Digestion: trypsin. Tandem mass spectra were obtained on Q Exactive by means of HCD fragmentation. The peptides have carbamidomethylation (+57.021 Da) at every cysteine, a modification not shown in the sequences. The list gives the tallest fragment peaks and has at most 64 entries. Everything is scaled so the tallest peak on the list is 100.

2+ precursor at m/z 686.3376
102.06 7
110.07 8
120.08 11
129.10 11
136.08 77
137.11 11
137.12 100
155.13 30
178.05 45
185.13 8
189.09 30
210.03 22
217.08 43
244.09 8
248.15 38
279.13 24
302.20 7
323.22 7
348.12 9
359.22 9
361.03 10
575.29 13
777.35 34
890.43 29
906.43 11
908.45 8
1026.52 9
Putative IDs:
#1 SEEK(+8)ISDSEGFK(+8) (high, 99%)
Elemental formula: C45[13C]12H90N10[15N]4O24; Share of listed intensity explained: 51%; Bond coverage: 7 of 11; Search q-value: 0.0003; Order not shown by the fragments: S1-E2, E3-K4, S6-D7, S8-E9
Labelled peaks:
155.13	y(1)
302.20	y(2)
359.22	y(3)
575.29	y(5)
777.35	y(7)
890.43	y(8)
217.08	b(2)
137.12	y(1)-H2O
189.09	a(2)
102.06	imm. E
120.08	imm. F